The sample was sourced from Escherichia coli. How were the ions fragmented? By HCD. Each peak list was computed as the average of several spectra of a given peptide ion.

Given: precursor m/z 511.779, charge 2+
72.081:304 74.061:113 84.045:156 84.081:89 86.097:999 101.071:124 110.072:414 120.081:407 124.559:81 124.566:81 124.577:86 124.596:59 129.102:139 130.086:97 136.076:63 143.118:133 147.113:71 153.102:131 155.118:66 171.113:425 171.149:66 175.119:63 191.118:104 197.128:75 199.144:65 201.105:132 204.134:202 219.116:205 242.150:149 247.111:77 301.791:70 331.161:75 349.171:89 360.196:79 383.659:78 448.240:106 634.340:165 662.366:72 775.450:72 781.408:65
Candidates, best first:
1. LGAFSVVE[+15.9949]GK: 0.99
Modifications: oxidation on E8 | Formula: C46H75N11O15 | Monoisotopic mass: 1021.5444 Da | Share of listed intensity explained: 68% | Backbone bonds with an ion: 7 of 9 | Protein: Antigen 43 (flu, P39180) | Organism: Escherichia coli | Order taken from the database: L1-G2, S5-V6
Assigned peaks:
86.097  Imm-L/I
171.113  b(2)
120.081  Imm-F
72.081  Imm-V
219.116  internal-AF
204.134  y(2)
634.340  y(6)
242.150  b(3)
129.102  y(1)-H2O
143.118  a(2)
153.102  b(2)-H2O
448.240  y(4)
191.118  internal-AF-CO
130.086  y(1)-NH3
84.081  Imm-K-NH3
349.171  y(3)
331.161  y(3)-H2O
147.113  y(1)
171.149  internal-VV-CO
199.144  internal-VV
781.408  y(7)